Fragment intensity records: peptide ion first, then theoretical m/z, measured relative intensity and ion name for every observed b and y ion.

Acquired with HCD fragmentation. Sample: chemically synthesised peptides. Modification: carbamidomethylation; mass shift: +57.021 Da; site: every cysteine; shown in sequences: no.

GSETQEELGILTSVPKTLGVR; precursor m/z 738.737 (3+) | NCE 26
145.0608	10	b2
175.1190	4	y1
274.1034	9	b3
331.2088	2	y3
375.1510	20	b4
385.7478	10	y7^2
435.2820	3	y8^2
444.2929	1	y4
478.7980	4	y9^2
503.2096	8	b5
529.3218	10	y10^2
545.3406	2	y5
585.8639	24	y11^2
632.2522	6	b6
642.4059	6	y12^2
670.9166	74	y13^2
673.4355	1	y6
727.4587	42	y14^2
761.2948	4	b7
770.4883	44	y7
791.9800	54	y15^2
856.5013	100	y16^2
869.5567	7	y8
874.3788	4	b8
920.5306	48	y17^2
931.4003	1	b9
942.5016	1	b18^2
956.5887	11	y9
971.0544	44	y18^2
1035.5757	8	y19^2
1044.4844	2	b10
1057.6365	17	y10
1170.7205	15	y11
1283.8046	2	y12
1340.8260	5	y13
1453.9100	1	y14

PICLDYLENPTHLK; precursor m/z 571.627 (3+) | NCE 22
147.1128	14	y1
211.1441	25	b2
260.1969	8	y2
298.1818	26	y5^2
355.2032	45	y6^2
371.1747	12	b3
419.7245	19	y7^2
476.2665	15	y8^2
484.2588	8	b4
557.7982	22	y9^2
595.3562	91	y5
599.2858	46	b5
615.3117	8	y10^2
671.8537	13	y11^2
709.3992	62	y6
727.3427	8	b12^2
751.8690	75	y12^2
762.3491	100	b6
783.8847	8	b13^2
808.4111	23	y13^2
838.4418	38	y7
875.4332	32	b7
1004.4758	23	b8

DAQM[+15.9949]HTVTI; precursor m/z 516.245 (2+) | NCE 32
132.1019	48	y1
187.0713	24	b2
233.1496	100	y2
315.1299	5	b3
350.6396	3	b6^2
450.6976	7	b8^2
462.1653	4	b4
570.3246	4	y5
599.2242	14	b5
700.2719	34	b6
799.3403	31	b7
845.4186	3	y7
900.3880	14	b8

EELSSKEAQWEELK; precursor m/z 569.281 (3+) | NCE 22
147.1128	3	y1
259.0925	11	b2
260.1969	5	y2
352.6843	8	y5^2
372.1765	2	b3
389.2395	3	y3
416.7136	4	y6^2
452.2322	2	y7^2
459.2086	1	b4
501.7405	1	b9^2
518.2820	11	y4
580.8010	9	y9^2
594.7802	1	b10^2
624.3170	40	y10^2
667.8329	100	y11^2
704.3614	35	y5
724.3750	50	y12^2
780.3648	1	b13^2
788.8963	2	y13^2
803.3781	1	b7
832.4199	6	y6
874.4153	1	b8
903.4570	2	y7
1032.4996	1	y8
1188.5531	1	b10

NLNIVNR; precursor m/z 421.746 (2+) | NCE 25
175.1190	2	y1
228.1343	29	b2
289.1619	8	y2
342.1772	7	b3
364.7243	1	y6^2
388.2303	26	y3
455.2613	1	b4
501.3144	22	y4
615.3573	100	y5
728.4413	3	y6

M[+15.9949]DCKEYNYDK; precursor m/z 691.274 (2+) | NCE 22
147.1128	33	y1
262.1397	29	y2
263.0696	15	b2
423.1003	9	b3
425.2031	14	y3
479.1757	4	b7^2
539.2460	12	y4
551.1953	4	b4
560.2424	100	y8^2
617.7559	6	y9^2
618.2208	18	b9^2
680.2379	19	b5
702.3093	22	y5
831.3519	18	y6
843.3011	13	b6
957.3441	14	b7
959.4469	10	y7
1119.4775	11	y8
1120.4073	14	b8
1235.4343	33	b9

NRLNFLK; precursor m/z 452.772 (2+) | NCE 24
147.1128	53	y1
249.6428	2	b4^2
260.1969	13	y2
261.1577	1	y4^2
271.1513	3	b2
323.1770	10	b5^2
379.7190	2	b6^2
384.2354	2	b3
407.2653	4	y3
498.2783	28	b4
521.3082	2	y4
634.3923	5	y5
645.3467	90	b5
758.4308	100	b6

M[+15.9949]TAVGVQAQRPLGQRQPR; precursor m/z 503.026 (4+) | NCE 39
175.1190	9	y1
249.0903	14	b2
272.1717	5	y2
320.1275	4	b3
371.2094	2	y6^2
400.2303	4	y3
436.2532	2	y11^3
476.2778	12	y8^2
478.9394	8	y12^3
511.9622	14	y13^3
530.9694	100	y14^3
563.9922	59	y15^3
587.6712	39	y16^3
618.3576	2	y10^2
621.3538	4	y17^3
653.8762	6	y11^2
717.9055	22	y12^2
741.4114	1	y6
767.4397	8	y13^2
795.9504	24	y14^2
845.4846	3	y15^2
951.5483	1	y8

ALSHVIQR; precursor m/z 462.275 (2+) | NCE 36
175.1190	27	y1
185.1284	18	b2
272.1605	2	b3
303.1775	12	y2
326.6981	47	y5^2
370.2141	25	y6^2
409.2194	7	b4
416.2616	65	y3
426.7561	4	y7^2
508.2878	5	b5
515.3300	100	y4
621.3719	1	b6
652.3889	31	y5
739.4210	68	y6
852.5050	3	y7

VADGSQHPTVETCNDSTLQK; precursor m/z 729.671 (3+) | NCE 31
147.1128	14	y1
171.1128	71	b2
275.1714	20	y2
286.1397	16	b3
343.1612	2	b4
388.2554	12	y3
447.2092	3	b9^2
483.2215	6	y8^2
489.3031	8	y4
496.7434	1	b10^2
533.7453	6	y9^2
561.2647	3	b11^2
576.3351	22	y5
691.3621	15	y6
695.3107	16	b7
746.8510	8	y13^2
805.4050	34	y7
815.3805	11	y14^2
893.4112	11	b9
922.9258	5	y16^2
951.4365	51	y17^2
965.4357	21	y8
992.4796	14	b10
1008.9500	100	y18^2
1044.4685	61	y19^2
1066.4834	24	y9
1121.5222	12	b11
1195.5260	15	y10
1222.5698	3	b12
1294.5944	2	y11
1492.6948	29	y13

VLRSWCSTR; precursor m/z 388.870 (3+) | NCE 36
175.1190	94	y1
213.1598	5	b2
276.1666	17	y2
363.1987	58	y3
369.2609	7	b3
456.2929	8	b4
476.7245	42	y7^2
523.2293	46	y4
533.2665	100	y8^2
642.3722	6	b5
709.3086	14	y5
796.3406	48	y6

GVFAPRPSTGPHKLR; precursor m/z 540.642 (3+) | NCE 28
157.0972	11	b2
175.1190	3	y1
277.1821	1	y4^2
288.2030	1	y2
304.1656	13	b3
325.7085	3	y5^2
354.2192	2	y6^2
375.2027	3	b4
404.7430	1	y7^2
416.2980	2	y3
472.2554	1	b5
496.7854	1	y9^2
553.3569	1	y4
574.8360	1	y10^2
602.8147	1	b12^2
623.3624	53	y11^2
658.8809	38	y12^2
666.8622	1	b13^2
707.4311	1	y6
723.4042	2	b14^2
732.4152	100	y13^2
812.4413	1	b8
913.4890	1	b9
970.5105	1	b10
992.5636	1	y9

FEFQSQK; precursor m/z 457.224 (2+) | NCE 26
147.1128	8	y1
275.1714	3	y2
277.1183	55	b2
319.1689	5	y5^2
362.2034	16	y3
383.6901	1	y6^2
424.1867	3	b3
490.2620	13	y4
552.2453	2	b4
637.3304	100	y5
639.2773	1	b5
766.3730	23	y6